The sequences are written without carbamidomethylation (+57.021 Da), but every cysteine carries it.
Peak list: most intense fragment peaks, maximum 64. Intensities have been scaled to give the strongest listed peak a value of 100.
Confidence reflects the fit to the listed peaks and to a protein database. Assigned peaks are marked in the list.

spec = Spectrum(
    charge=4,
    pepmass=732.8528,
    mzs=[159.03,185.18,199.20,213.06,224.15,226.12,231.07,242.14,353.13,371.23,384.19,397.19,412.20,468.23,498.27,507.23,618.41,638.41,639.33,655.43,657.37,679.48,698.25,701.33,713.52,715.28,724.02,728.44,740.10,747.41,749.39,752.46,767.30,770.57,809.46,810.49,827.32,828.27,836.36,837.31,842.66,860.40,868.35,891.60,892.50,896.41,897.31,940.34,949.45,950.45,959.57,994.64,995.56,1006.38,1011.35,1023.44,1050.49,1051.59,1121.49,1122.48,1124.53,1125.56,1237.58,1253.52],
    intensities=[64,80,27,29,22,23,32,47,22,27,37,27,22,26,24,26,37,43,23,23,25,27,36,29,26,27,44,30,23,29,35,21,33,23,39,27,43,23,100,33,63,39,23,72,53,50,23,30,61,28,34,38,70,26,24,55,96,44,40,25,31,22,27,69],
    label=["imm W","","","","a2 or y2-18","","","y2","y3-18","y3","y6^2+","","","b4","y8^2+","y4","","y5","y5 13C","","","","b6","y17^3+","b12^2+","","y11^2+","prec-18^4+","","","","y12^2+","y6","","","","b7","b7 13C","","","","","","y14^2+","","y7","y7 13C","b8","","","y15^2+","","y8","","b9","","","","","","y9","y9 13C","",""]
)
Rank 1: K[+8.0142]DDTDDEIAK[+8.0142]YDGK[+8.0142]WEVEEMK[+8.0142]ESK[+8.0142], high
Mods: a heavy SILAC label on K1, a heavy SILAC label on K10, a heavy SILAC label on K14, a heavy SILAC label on K21 and a heavy SILAC label on K24
Elemental formula: C93[13C]30H190N20[15N]10O48S
Monoisotopic mass: 2927.3779 Da
Intensity explained: 42%
Residues the ladder does not order: K1-T4, Y11-D12, K14-W15, S23-K24

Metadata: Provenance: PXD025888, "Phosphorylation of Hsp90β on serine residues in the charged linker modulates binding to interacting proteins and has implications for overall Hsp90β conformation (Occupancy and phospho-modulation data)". Sample origin: Homo sapiens. The instrument in this experiment was Orbitrap Fusion. The fragment scans are low resolution (about ±0.5 m/z).